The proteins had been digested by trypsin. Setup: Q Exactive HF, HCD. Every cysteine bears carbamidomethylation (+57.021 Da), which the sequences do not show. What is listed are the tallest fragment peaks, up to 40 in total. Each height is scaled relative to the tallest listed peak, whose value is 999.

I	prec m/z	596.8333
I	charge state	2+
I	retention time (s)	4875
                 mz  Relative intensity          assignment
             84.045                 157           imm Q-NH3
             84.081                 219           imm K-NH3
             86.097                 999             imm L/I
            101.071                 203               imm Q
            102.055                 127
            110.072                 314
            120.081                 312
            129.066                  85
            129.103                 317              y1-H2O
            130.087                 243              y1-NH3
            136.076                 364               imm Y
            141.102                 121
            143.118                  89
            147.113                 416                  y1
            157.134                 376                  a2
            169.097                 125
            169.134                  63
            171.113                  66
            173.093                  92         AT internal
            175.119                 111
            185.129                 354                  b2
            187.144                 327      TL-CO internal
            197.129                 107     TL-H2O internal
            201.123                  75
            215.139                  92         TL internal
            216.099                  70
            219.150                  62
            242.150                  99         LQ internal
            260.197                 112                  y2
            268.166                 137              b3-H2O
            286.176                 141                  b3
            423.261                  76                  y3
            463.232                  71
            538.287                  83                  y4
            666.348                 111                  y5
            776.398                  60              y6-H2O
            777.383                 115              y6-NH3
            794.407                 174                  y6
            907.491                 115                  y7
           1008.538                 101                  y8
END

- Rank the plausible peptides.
  1. LATLQQDYIK (almost certain, 99%)